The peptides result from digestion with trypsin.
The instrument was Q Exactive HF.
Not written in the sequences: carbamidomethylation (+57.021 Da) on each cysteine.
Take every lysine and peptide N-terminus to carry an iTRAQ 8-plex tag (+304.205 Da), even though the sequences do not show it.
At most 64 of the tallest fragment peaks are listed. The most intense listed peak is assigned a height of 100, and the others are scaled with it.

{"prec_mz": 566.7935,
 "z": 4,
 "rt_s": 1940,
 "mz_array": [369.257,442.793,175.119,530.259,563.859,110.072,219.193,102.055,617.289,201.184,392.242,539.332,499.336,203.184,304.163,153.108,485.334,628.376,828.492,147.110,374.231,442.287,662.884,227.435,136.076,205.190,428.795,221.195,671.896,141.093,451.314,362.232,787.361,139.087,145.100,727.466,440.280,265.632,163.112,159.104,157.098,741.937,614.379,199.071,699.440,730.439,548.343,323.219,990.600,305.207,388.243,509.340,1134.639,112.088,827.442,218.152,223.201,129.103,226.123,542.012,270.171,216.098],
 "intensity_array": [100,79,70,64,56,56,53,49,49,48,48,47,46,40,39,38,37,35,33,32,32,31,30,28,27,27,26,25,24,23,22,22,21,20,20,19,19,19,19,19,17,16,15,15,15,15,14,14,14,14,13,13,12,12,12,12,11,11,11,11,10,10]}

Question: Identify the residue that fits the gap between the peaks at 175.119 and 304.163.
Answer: Spacing 129.044 -> glutamate (E), residue mass 129.043.

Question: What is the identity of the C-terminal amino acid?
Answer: R, that is, arginine.

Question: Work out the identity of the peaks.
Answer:
102.055 imm(E)
112.088 imm(R-NH3)
175.119 y1+
265.632 y4++
304.163 y2+
369.257 b1++
442.793 b2++
499.336 b3++
530.259 y4+
563.859 b4++
617.289 y5+
628.376 b5++
662.884 b6-H2O++
671.896 b6++
787.361 y7-CH4SO+

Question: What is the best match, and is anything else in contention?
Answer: KFLEESASM(+15.99)SPEER
Conf.: 0.99